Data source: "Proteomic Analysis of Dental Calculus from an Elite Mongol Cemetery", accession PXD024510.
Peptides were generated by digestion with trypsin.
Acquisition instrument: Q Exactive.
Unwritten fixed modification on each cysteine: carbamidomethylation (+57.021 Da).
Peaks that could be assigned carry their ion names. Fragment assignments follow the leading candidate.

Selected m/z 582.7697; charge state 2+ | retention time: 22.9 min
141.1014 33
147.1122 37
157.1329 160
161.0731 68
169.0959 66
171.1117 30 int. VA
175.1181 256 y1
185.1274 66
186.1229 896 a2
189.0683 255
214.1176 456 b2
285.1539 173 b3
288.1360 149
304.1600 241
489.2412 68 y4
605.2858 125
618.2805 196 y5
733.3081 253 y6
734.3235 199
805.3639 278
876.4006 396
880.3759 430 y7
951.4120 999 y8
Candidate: NVAFDQ[+0.9840]AENR
Reliability: 0.85
Also possible: NVAFDQAEN[+0.9840]R - 0.15
Positional isomers that this scan does not fully resolve.
Modified residues: deamidation on Q6
Molecular formula: C48H73N15O19
Error: +3.5 ppm
Intensity explained: 64%
Order not fixed by the main ion series: N1-V2, A7-N9